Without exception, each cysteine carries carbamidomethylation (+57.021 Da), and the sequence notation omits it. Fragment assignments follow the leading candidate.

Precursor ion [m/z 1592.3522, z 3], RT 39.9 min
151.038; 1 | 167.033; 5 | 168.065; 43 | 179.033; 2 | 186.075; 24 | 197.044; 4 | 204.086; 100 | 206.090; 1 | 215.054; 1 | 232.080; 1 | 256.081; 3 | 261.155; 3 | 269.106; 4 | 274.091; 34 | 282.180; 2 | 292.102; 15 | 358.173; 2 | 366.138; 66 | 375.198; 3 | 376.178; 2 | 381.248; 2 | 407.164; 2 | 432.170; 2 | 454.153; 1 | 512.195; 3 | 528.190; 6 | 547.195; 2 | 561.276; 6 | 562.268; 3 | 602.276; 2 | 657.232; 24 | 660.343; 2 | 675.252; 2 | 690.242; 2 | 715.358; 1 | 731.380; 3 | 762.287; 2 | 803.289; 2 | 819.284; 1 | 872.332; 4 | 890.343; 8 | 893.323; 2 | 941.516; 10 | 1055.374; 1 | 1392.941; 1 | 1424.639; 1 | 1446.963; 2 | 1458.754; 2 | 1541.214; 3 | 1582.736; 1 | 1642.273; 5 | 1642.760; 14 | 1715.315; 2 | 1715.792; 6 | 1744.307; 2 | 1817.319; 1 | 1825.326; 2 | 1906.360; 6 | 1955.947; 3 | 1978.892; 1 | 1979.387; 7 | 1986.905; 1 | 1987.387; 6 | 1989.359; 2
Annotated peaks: none
Candidates: unidentified
Precursor neutral mass: 4774.035 Da

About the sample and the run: Cleavage enzyme: trypsin. The spectra were recorded with HCD fragmentation.